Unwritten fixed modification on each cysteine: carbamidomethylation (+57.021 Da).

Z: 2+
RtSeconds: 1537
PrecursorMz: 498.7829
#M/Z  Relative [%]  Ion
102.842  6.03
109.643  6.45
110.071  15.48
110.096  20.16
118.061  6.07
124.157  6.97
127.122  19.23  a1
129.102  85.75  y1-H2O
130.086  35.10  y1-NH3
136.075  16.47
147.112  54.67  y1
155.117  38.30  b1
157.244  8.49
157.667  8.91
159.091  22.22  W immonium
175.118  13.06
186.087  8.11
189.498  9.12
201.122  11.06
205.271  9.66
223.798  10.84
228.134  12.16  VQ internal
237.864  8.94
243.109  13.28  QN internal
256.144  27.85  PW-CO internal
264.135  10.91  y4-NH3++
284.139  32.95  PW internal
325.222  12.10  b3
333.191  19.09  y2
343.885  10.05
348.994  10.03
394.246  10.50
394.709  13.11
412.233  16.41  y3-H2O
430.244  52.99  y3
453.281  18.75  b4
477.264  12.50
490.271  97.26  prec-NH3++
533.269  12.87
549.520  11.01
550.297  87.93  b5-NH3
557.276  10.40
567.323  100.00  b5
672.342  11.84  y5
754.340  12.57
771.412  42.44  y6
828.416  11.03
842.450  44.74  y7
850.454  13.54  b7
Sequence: [+26.0157]-KAVQNPWK
Match probability: 90%
Modified residues: an acetaldehyde adduct on the N-terminus | Monoisotopic mass: 995.5553 Da | Intensity explained: 76% | Cleavages seen: 7 of 7 | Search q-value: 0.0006 | From protein: Cytochrome-c oxidase (Fjoh_1641, A5FJE4) | Protein positions: 537-544 | Organism: Flavobacterium johnsoniae | Order taken from the database: none

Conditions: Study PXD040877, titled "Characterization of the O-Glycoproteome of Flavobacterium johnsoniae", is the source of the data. The biological material was derived from Flavobacterium johnsoniae UW101. Recorded for this sample: strain: UW101; extract: SDS-PAGE gel bands, trypsin digest. Peptides were generated by digestion with trypsin. The experiment used Orbitrap Fusion Lumos as its mass spectrometer.